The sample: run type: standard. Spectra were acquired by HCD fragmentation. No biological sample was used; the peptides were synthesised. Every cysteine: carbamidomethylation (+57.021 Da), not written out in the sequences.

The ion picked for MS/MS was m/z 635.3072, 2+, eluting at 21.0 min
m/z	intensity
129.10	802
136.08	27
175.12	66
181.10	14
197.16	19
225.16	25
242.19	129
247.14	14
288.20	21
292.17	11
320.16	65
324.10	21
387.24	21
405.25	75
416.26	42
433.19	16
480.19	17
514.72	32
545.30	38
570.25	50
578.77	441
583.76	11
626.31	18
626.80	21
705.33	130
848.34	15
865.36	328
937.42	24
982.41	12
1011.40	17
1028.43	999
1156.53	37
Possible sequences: {"IKYCCEQLR": "99%"}
Modifications: only the fixed ones; Elemental formula: C53H88N16O16S2; Precursor mass error: -0.6 ppm; Matched intensity: 72%; Precursor neutral mass: 1268.600 Da
Marked peaks:
imm. Y 136.08
y1 175.12
b2-NH3 225.16
b2 242.19
y2 288.20
KY internal 292.17
YC internal 324.10
b3-H2O 387.24
b3 405.25
y3 416.26
y6 2+ 433.19
y7 2+ 514.72
y4 545.30
y8-NH3 2+ 570.25
y8 2+ 578.77
parent-NH3 2+ 626.80
y5 705.33
y6-NH3 848.34
y6 865.36
b7 982.41
y7-NH3 1011.40
y7 1028.43
y8 1156.53